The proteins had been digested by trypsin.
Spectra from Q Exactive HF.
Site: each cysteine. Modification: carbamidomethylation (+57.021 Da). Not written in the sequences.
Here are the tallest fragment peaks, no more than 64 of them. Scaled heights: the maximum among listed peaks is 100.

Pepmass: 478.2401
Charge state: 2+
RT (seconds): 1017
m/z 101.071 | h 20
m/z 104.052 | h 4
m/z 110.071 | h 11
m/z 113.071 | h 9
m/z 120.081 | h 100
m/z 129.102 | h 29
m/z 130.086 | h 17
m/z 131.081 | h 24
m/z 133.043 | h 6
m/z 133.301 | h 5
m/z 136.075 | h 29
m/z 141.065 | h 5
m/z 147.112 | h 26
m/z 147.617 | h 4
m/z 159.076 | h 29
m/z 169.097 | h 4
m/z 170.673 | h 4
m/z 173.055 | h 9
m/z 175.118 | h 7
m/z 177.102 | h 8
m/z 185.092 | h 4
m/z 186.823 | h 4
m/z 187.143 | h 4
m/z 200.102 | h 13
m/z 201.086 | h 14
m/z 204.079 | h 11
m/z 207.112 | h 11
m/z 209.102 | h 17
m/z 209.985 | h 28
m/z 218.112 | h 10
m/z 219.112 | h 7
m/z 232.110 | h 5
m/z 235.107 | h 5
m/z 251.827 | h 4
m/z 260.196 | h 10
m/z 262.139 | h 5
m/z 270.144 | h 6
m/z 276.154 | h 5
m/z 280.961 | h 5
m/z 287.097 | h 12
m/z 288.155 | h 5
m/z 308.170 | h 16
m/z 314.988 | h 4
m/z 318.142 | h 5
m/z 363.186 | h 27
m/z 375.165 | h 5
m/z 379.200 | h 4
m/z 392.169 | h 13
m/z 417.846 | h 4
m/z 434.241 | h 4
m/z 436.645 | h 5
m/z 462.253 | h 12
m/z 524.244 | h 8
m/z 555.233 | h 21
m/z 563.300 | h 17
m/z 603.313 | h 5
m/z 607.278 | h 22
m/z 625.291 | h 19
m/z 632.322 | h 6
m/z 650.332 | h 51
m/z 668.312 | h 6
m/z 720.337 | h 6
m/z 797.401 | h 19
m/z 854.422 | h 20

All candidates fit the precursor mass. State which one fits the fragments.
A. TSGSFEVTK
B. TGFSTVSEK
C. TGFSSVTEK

Pick B, TGFSTVSEK.

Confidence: 0.99
Interpreted peaks: 120.081: Imm-F, 129.102: y1-18, 130.086: y1-17, 131.081: a2, 141.065: b2-18, 147.112: y1, 159.076: b2, 207.112: internal-FS-28, 235.107: internal-FS, 270.144: internal-STV-18, 276.154: y2, 288.155: internal-STV, 363.186: y3, 375.165: b4-18, 462.253: y4, 563.300: y5, 632.322: y6-18, 650.332: y6, 797.401: y7, 854.422: y8